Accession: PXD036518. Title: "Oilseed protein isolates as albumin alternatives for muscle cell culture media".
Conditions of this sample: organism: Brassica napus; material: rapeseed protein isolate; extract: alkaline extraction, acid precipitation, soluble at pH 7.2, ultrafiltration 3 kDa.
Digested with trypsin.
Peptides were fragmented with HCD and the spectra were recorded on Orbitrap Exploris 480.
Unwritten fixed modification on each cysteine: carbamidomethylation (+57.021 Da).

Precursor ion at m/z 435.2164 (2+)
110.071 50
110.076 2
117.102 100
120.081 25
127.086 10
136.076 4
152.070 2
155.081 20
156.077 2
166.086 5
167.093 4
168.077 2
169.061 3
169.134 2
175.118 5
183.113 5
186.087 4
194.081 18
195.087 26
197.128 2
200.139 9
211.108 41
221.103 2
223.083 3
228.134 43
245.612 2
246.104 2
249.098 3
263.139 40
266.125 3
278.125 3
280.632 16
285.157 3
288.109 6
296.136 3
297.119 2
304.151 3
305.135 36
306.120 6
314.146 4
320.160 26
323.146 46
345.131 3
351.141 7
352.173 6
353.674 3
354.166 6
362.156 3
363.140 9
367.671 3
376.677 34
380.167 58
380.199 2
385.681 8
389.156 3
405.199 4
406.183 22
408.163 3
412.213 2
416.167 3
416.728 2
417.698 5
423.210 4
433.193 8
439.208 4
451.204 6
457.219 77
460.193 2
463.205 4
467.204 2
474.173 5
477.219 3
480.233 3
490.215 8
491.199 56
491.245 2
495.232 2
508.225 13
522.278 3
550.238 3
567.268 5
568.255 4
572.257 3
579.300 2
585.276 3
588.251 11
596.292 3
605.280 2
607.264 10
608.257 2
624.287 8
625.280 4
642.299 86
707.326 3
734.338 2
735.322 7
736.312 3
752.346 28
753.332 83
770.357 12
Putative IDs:
  VQGQHGPF (prob. 99%)
Elemental formula: C39H56N12O11
Monoisotopic mass: 868.4192 Da
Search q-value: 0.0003
Specificity: one end was not made by the enzyme
Order not shown by the fragments: none
Marked peaks:
- y6, 642.299
- y7-17, 753.332
- y4, 457.219
- int GQHG, 380.167
- immonium H, 110.071
- int GQH, 323.146
- b2, 228.134
- b2-17, 211.108
- y2, 263.139
- y3, 320.160
- int HG, 195.087
- immonium F, 120.081
- int GP, 155.081
- y7, 770.357
- int GP-28, 127.086
- a2, 200.139
- y7^2+, 385.681
- int QGQH, 451.204
- y1, 166.086
- y4-18, 439.208
- y5-17, 568.255
- int HG-28, 167.093
- int QGQ, 314.146
- int QG, 186.087
- b3, 285.157
- b6^2+, 304.151
- int QH, 266.125
- y5, 585.276